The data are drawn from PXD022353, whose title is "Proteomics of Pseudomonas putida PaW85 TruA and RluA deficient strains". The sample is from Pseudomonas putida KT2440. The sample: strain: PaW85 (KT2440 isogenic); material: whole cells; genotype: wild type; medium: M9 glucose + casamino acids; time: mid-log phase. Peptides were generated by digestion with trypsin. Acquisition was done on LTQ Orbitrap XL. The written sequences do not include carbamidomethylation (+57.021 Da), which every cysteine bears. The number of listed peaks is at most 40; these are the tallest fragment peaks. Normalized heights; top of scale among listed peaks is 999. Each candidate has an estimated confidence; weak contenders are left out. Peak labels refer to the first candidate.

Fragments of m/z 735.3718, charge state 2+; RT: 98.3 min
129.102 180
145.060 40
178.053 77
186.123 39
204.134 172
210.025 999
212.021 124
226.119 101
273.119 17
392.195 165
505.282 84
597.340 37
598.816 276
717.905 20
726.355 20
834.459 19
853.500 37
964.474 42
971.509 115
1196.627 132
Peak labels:
ion	m/z
y1-H2O+	129.102
b2+	145.060
y2-H2O+	186.123
y2+	204.134
internal QP	226.119
b3+	273.119
y4+	392.195
y5+	505.282
y11++	598.816
precursor-NH3++	726.355
y8+	834.459
b9+	964.474
y9+	971.509
y11+	1196.627
Peptide call: SGQPQHMVVLGMGK with an M+1 precursor (highly likely)
Modified residues: none
Molecular formula: C62H105N19O18S2
Calculated monoisotopic mass: 1467.7326 Da
Explained intensity: 52%
Neutral mass: 1468.729 Da (M+1 peak)
Residues the ladder does not order: S1-G2, P4-Q5, M7-V9, G11-M12, G13-K14